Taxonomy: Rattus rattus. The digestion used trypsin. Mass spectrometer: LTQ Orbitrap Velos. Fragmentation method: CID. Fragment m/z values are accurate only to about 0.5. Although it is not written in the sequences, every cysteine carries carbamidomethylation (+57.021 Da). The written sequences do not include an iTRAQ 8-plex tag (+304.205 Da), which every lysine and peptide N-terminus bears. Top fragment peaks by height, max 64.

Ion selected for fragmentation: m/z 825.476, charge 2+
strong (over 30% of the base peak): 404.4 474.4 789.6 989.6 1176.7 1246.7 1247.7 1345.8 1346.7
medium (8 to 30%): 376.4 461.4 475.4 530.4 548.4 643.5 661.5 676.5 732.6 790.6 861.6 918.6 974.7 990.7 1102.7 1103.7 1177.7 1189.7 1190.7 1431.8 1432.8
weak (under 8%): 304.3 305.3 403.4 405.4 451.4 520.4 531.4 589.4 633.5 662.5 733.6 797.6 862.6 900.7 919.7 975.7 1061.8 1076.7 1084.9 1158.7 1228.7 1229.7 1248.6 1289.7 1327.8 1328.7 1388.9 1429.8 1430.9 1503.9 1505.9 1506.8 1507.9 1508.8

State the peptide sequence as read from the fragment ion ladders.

With a charge of 2+, the precursor at m/z 825.476 amounts to 1648.937 Da as a neutral molecule.

Take water plus a proton (19.018) as the start and read the y series from the C-terminus:
y ion 474.4: +455.4 = a gap (residues unknown)
y ion 589.4: +115.0 = D
y ion 676.5: +87.1 = S
y ion 789.6: +113.1 = L/I
y ion 918.6: +129.0 = E
y ion 989.6: +71.0 = A
y ion 1102.7: +113.1 = L/I
y ion 1189.7: +87.0 = S
y ion 1246.7: +57.0 = G
Difference between MH+ and the last y ion: 403.2 = V with the terminal +304.21

b ions read from the N-terminal end; the starting point is a proton (1.007):
b1 404.4: +403.4 = V with the terminal +304.21
b2 461.4: +57.0 = G
b3 548.4: +87.0 = S
b4 661.5: +113.1 = L/I
b5 732.6: +71.1 = A
b6 861.6: +129.0 = E
b7 974.7: +113.1 = L/I
b8 1061.8: +87.1 = S
b9 1176.7: +114.9 = D
b10 1289.7: +113.0 = L/I
b11 1388.9: +99.2 = V
Mass difference, last b ion to MH+ minus H2O: 243.0 = a mass that would fit D + Q, or E + N, or G + W, or R + S

Result: VGSLAELSDLV[gap 243.0], incomplete where a mass is shown. Mass does not tell L from I, so L stands for either.

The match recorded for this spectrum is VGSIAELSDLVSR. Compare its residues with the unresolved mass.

The gap of 243.0 is SR, calculated 243.133.
The peptide's calculated mass is 1648.930 Da.

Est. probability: 90%
Identified fragments:
- 1246.7: y12
- 1247.7: y12 13C
- 989.6: y9
- 474.4: y4
- 404.4: b1
- 1176.7: b9
- 789.6: y7
- 861.6: b6
- 918.6: y8
- 990.7: y9 13C
- 1102.7: y10
- 732.6: b5
- 1177.7: b9 13C
- 548.4: b3
- 661.5: b4
- 530.4: b3-H2O
- 676.5: y6
- 461.4: b2
- 643.5: b4-H2O
- 1189.7: y11
- 974.7: b7
- 790.6: y7 13C
- 376.4: a1
- 475.4: y4 13C
- 1190.7: y11 13C
- 1103.7: y10 13C
- 919.7: y8 13C
- 862.6: b6 13C
- 589.4: y5
- 1228.7: y12-H2O
- 633.5: a4
- 900.7: y8-H2O
- 1061.8: b8
- 975.7: b7 13C
- 662.5: b4 13C
- 1388.9: b11
- 1289.7: b10
- 405.4: b1 13C
- 1158.7: b9-H2O
- 733.6: b5 13C
- 520.4: a3